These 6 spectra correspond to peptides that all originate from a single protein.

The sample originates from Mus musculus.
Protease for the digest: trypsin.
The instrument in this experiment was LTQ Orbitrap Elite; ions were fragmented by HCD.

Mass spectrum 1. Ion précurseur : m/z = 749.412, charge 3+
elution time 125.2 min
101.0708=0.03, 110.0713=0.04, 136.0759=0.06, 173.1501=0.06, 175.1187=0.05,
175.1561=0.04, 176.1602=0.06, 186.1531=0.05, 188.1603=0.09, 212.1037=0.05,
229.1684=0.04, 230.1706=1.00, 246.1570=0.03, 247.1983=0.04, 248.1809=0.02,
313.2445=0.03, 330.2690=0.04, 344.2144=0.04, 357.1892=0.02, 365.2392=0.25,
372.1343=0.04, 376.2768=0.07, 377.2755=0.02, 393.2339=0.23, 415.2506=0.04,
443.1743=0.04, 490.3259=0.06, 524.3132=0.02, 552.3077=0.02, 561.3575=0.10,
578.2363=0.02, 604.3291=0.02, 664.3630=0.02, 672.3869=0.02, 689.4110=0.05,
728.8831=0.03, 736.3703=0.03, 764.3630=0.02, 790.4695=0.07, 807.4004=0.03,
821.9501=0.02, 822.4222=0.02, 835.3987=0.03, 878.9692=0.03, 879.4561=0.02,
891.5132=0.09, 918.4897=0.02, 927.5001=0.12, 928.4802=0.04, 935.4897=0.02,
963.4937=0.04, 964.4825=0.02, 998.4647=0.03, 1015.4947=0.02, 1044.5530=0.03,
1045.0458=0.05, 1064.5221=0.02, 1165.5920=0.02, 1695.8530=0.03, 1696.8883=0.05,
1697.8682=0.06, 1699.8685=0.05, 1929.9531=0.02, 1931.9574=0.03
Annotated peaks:
* 376.2768 = y1 +K[TMT6plex]
* 490.3259 = y2 +N
* 561.3575 = y3 +A
* 689.4110 = y4 +Q
* 790.4695 = y5 +T
* 891.5132 = y6 +T
* 821.9501 = y10++
* 927.5001 = y12++ +PN
* 393.2339 = b1 +[TMT6plex]-Y
* 604.3291 = b3 +PN
* 764.3630 = b4 +C[Carbamidomethyl]
* 835.3987 = b5 +A
* 998.4647 = b6 +Y
* 728.8831 = b8++ +K[TMT6plex]T
* 878.9692 = b11++ +TQA
* 672.3869 = y4-NH3
* 918.4897 = y12-H2O++
* 365.2392 = a1
* 736.3703 = a4
* 807.4004 = a5
* 372.1343 = int(PNC[Carbamidomethyl])
* 443.1743 = int(PNC[Carbamidomethyl]A)
* 963.4937 = int(PNC[Carbamidomethyl]AYK[TMT6plex])
* 101.0708 = immonium Q
* 136.0759 = immonium Y
* 230.1706 = cleaved tag
Likeliest peptide: [TMT6plex]-YPNC[Carbamidomethyl]AYK[TMT6plex]TTQANK[TMT6plex] - 0.99

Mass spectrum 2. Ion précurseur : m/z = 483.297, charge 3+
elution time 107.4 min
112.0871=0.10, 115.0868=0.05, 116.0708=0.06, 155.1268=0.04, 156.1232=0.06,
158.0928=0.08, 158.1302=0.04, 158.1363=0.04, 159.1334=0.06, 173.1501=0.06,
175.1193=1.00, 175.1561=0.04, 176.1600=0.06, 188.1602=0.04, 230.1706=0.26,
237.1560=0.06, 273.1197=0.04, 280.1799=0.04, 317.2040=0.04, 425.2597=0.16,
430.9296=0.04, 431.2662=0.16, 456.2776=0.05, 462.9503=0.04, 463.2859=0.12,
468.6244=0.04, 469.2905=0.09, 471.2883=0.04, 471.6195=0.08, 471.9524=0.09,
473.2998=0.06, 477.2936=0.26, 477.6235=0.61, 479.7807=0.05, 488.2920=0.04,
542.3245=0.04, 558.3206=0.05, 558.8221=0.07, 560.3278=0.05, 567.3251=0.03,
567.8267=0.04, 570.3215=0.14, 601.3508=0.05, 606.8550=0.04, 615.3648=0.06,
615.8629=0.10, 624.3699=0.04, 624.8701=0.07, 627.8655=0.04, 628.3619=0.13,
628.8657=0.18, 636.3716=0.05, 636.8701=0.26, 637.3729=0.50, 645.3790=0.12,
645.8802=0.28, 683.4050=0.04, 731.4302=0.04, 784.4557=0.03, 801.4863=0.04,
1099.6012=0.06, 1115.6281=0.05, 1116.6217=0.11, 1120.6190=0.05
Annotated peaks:
* 175.1193 = y1 +R
* 431.2662 = y5++
* 488.2920 = y6++ +N
* 317.2040 = b1 +[TMT6plex]-S
* 473.2998 = b2 +R
* 237.1560 = b2++
* 801.4863 = b5 +NLT
* 637.3729 = b7++ +K[TMT6plex]D
* 158.0928 = y1-NH3
* 273.1197 = y2-NH3
* 731.4302 = y4-NH3
* 479.7807 = y6-NH3++
* 456.2776 = b2-NH3
* 570.3215 = b3-NH3
* 683.4050 = b4-NH3
* 784.4557 = b5-NH3
* 628.8657 = b7-NH3++
* 477.2936 = prec-H2O+++
* 477.6235 = prec-NH3+++
* 112.0871 = immonium R-NH3
* 230.1706 = cleaved tag
Likeliest peptide: [TMT6plex]-SRNLTK[TMT6plex]DR - 0.95

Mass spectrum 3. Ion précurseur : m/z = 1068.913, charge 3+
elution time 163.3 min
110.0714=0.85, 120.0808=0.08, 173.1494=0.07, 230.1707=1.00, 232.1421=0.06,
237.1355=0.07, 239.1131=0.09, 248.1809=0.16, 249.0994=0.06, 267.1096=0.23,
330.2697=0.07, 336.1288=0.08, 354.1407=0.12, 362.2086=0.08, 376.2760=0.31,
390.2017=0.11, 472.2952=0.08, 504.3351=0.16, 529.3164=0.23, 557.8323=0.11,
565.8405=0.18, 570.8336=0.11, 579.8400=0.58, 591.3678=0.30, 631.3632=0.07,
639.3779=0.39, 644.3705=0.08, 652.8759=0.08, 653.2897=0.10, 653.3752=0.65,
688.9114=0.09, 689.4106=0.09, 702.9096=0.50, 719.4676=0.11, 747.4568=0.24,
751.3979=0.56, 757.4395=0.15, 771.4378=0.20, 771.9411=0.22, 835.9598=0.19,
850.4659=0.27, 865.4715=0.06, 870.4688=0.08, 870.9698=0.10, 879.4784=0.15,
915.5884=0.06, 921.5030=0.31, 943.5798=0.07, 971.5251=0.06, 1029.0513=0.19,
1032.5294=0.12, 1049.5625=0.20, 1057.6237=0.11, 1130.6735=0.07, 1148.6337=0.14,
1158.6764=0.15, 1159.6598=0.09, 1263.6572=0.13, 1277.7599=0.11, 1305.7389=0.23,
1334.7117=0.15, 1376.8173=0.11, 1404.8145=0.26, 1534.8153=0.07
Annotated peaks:
* 376.2760 = y1 +K[TMT6plex]
* 504.3351 = y2 +Q
* 591.3678 = y3 +S
* 751.3979 = y4 +C[Carbamidomethyl]
* 850.4659 = y5 +V
* 921.5030 = y6 +A
* 1049.5625 = y7 +Q
* 1148.6337 = y8 +V
* 1263.6572 = y9 +D
* 1534.8153 = y12 +SLA
* 390.2017 = b1 +[TMT6plex]-C[Carbamidomethyl]
* 747.4568 = b2 +K[TMT6plex]
* 943.5798 = b4 +PV
* 472.2952 = b4++
* 1057.6237 = b5 +N
* 529.3164 = b5++
* 1158.6764 = b6 +T
* 579.8400 = b6++
* 1305.7389 = b7 +F
* 653.3752 = b7++
* 1404.8145 = b8 +V
* 702.9096 = b8++
* 771.4378 = b9++ +H
* 835.9598 = b10++ +E
* 879.4784 = b11++ +S
* 1029.0513 = b14++ +LAD
* 1032.5294 = y7-NH3
* 570.8336 = b6-H2O++
* 644.3705 = b7-H2O++
* 870.4688 = b11-H2O++
* 870.9698 = b11-NH3++
* 362.2086 = a1
* 719.4676 = a2
* 915.5884 = a4
* 1130.6735 = a6
* 1376.8173 = a8
* 237.1355 = int(VH)
* 239.1131 = int(HE-CO)
* 249.0994 = int(HE-H2O)
* 267.1096 = int(HE)
* 336.1288 = int(HES-H2O)
* 354.1407 = int(HES)
* 110.0714 = immonium H
* 120.0808 = immonium F
* 230.1707 = cleaved tag
* 771.9411 = b9++ 13C
Likeliest peptide: [TMT6plex]-C[Carbamidomethyl]K[TMT6plex]PVNTFVHESLADVQAVC[Carbamidomethyl]SQK[TMT6plex] - 0.99

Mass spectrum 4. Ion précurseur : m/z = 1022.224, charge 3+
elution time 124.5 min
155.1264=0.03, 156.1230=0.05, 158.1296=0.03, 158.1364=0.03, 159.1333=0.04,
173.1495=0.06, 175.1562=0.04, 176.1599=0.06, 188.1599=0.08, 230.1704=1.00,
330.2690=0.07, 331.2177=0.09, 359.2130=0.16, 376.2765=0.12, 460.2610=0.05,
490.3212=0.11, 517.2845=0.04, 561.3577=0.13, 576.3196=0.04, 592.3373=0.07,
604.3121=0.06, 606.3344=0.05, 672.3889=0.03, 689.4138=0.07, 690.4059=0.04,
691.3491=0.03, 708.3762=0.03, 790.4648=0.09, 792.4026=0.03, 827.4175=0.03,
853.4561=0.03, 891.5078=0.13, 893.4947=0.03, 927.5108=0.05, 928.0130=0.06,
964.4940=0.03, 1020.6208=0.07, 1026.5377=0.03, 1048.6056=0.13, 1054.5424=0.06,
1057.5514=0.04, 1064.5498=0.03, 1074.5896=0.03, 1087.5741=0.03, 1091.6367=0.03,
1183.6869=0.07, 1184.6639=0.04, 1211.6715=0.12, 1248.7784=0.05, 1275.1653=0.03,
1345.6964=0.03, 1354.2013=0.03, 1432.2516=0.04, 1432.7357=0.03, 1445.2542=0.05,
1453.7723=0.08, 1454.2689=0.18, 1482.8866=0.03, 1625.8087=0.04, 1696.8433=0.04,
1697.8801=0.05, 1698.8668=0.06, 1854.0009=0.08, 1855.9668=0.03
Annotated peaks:
* 376.2765 = y1 +K[TMT6plex]
* 490.3212 = y2 +N
* 561.3577 = y3 +A
* 689.4138 = y4 +Q
* 790.4648 = y5 +T
* 891.5078 = y6 +T
* 1248.7784 = y7 +K[TMT6plex]
* 1482.8866 = y9 +AY
* 1854.0009 = y12 +PNC[Carbamidomethyl]
* 927.5108 = y12++
* 359.2130 = b1 +[TMT6plex]-E
* 460.2610 = b2 +T
* 517.2845 = b3 +G
* 604.3121 = b4 +S
* 691.3491 = b5 +S
* 1048.6056 = b6 +K[TMT6plex]
* 1211.6715 = b7 +Y
* 606.3344 = b7++
* 827.4175 = b11++
* 1087.5741 = b13++ +YK[TMT6plex]
* 672.3889 = y4-NH3
* 331.2177 = a1
* 576.3196 = a4
* 230.1704 = cleaved tag
* 928.0130 = y12++ 13C
Likeliest peptide: [TMT6plex]-ETGSSK[TMT6plex]YPNC[Carbamidomethyl]AYK[TMT6plex]TTQANK[TMT6plex] - 0.99

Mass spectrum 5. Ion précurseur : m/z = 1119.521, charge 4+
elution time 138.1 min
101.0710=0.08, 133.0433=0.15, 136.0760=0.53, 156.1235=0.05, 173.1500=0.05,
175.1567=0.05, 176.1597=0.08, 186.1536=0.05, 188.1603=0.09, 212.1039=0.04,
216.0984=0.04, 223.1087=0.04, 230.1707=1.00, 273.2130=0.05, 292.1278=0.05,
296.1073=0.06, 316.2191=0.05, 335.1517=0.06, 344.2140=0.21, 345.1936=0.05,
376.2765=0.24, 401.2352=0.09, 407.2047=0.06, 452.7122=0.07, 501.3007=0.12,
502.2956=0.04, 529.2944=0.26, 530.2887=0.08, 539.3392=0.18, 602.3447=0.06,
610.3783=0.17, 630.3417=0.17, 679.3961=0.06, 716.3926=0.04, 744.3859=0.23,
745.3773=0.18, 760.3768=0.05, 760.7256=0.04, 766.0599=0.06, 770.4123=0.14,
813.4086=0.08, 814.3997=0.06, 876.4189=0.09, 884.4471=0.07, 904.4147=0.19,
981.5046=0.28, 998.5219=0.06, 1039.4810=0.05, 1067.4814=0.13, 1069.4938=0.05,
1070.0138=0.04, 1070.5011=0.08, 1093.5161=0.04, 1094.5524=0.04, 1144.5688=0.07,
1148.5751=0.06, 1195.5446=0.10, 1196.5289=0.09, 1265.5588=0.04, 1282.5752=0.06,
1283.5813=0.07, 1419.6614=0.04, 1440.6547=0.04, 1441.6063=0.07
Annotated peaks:
* 376.2765 = y1 +K[TMT6plex]
* 539.3392 = y2 +Y
* 610.3783 = y3 +A
* 770.4123 = y4 +C[Carbamidomethyl]
* 884.4471 = y5 +N
* 981.5046 = y6 +P
* 1144.5688 = y7 +Y
* 530.2887 = y9+++ +SK[TMT6plex]
* 760.3768 = y15+++
* 344.2140 = b1 +[TMT6plex]-N
* 401.2352 = b2 +G
* 529.2944 = b3 +Q
* 630.3417 = b4 +T
* 744.3859 = b5 +N
* 904.4147 = b6 +C[Carbamidomethyl]
* 1067.4814 = b7 +Y
* 1195.5446 = b8 +Q
* 1282.5752 = b9 +S
* 316.2191 = a1
* 501.3007 = a3
* 602.3447 = a4
* 716.3926 = a5
* 876.4189 = a6
* 1039.4810 = a7
* 212.1039 = int(PN)
* 216.0984 = int(TN)
* 292.1278 = int(YQ)
* 101.0710 = immonium Q
* 133.0433 = immonium C(cam)
* 136.0760 = immonium Y
* 230.1707 = cleaved tag
* 1283.5813 = b9 13C
Likeliest peptide: [TMT6plex]-NGQTNC[Carbamidomethyl]YQSYSTM[Oxidation]SITDC[Carbamidomethyl]RETGSSK[TMT6plex]YPNC[Carbamidomethyl]AYK[TMT6plex] - 0.99

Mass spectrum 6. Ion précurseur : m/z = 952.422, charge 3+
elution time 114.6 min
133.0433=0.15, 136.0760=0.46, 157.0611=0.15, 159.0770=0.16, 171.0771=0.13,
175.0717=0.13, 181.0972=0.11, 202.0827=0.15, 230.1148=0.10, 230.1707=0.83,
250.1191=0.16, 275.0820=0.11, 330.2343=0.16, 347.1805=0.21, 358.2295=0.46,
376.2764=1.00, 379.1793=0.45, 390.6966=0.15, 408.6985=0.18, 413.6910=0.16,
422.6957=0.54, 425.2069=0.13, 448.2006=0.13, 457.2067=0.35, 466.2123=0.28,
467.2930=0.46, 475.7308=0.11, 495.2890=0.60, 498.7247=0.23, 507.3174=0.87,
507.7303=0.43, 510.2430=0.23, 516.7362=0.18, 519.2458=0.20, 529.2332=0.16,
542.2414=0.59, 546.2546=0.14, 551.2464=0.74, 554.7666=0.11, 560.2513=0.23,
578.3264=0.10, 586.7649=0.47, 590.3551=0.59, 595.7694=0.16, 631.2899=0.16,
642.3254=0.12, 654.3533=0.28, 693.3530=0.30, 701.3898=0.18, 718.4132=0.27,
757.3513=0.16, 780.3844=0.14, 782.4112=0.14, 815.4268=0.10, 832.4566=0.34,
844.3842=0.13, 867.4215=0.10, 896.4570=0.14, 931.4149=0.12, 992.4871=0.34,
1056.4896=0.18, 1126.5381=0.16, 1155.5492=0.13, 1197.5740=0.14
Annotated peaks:
* 376.2764 = y1 +K[TMT6plex]
* 507.3174 = y2 +M
* 654.3533 = y3 +M[Oxidation]
* 782.4112 = y4 +Q
* 896.4570 = y5 +N
* 1056.4896 = y6 +C[Carbamidomethyl]
* 358.2295 = b1 +[TMT6plex]-Q
* 495.2890 = b2 +H
* 642.3254 = b3 +M[Oxidation]
* 757.3513 = b4 +D
* 379.1793 = b4++
* 844.3842 = b5 +S
* 422.6957 = b5++
* 931.4149 = b6 +S
* 466.2123 = b6++
* 516.7362 = b7++ +T
* 560.2513 = b8++ +S
* 595.7694 = b9++ +A
* 631.2899 = b10++ +A
* 590.3551 = y3-CH4SO
* 718.4132 = y4-CH4SO
* 832.4566 = y5-CH4SO
* 992.4871 = y6-CH4SO
* 1155.5492 = y7-CH4SO
* 578.3264 = b3-CH4SO
* 693.3530 = b4-CH4SO
* 780.3844 = b5-CH4SO
* 413.6910 = b5-H2O++
* 867.4215 = b6-CH4SO
* 457.2067 = b6-H2O++
* 507.7303 = b7-H2O++
* 551.2464 = b8-H2O++
* 1126.5381 = b9-CH4SO
* 586.7649 = b9-H2O++
* 1197.5740 = b10-CH4SO
* 330.2343 = a1
* 467.2930 = a2
* 157.0611 = int(SS-H2O)
* 159.0770 = int(SA)
* 175.0717 = int(SS)
* 202.0827 = int(SN)
* 230.1148 = int(SAA)
* 275.0820 = int(C[Carbamidomethyl]N)
* 133.0433 = immonium C(cam)
* 136.0760 = immonium Y
* 230.1707 = cleaved tag
Likeliest peptide: [TMT6plex]-QHM[Oxidation]DSSTSAASSSNYC[Carbamidomethyl]NQM[Oxidation]MK[TMT6plex] - 0.98

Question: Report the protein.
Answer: Ribonuclease pancreatic (RNASE1, P61823, Bos taurus).

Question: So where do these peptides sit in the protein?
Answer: QHMDSSTSAASSSNYCNQMMK (37-57), SRNLTKDR (58-65), CKPVNTFVHESLADVQAVCSQK (66-87), NGQTNCYQSYSTMSITDCRETGSSKYPNCAYK (93-124), ETGSSKYPNCAYKTTQANK (112-130), YPNCAYKTTQANK (118-130).

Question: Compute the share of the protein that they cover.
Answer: 89/150 residues (59%).